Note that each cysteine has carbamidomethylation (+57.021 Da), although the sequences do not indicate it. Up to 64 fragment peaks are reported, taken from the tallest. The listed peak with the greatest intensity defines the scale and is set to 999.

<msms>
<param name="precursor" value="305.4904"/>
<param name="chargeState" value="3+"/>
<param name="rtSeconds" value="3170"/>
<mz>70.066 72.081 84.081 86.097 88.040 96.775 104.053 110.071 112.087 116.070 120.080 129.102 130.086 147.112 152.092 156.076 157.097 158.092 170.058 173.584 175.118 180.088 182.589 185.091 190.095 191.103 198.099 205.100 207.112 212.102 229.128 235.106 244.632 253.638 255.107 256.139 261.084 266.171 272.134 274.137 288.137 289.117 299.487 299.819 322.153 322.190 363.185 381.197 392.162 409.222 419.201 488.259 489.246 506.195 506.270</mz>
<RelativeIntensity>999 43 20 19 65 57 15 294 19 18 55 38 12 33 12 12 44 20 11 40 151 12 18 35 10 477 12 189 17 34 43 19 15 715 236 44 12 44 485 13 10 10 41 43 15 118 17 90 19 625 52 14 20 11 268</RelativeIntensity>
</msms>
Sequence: DRHPSFR [very high]
Formula: C39H59N15O11 | Calculated mass: 913.4518 Da | Error: -2.7 ppm | Matched intensity: 80% | Cleavages seen: 5 of 6 | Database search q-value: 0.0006 | Observed mass: 913.449 Da | Order taken from the database: D1-R2
Annotated peaks:
70.066  imm. P
253.638  y4++
409.222  y3
272.134  b2
110.071  imm. H
506.270  y4
255.107  b2-NH3
205.100  b3++
175.118  y1
322.190  y2
381.197  a3
88.040  a1
120.080  imm. F
157.097  int PS-CO
299.819  parent-H2O+++ M+1
299.487  parent-H2O+++
185.091  int PS
489.246  y4-NH3
158.092  y1-NH3
112.087  imm. R-NH3
235.106  int SF
392.162  b3-NH3
207.112  int SF-CO
244.632  y4-H2O++
488.259  y4-H2O
288.137  b5-H2O++

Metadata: The peptides come from proteins digested with trypsin. Instrument: Q Exactive (fragmentation by HCD).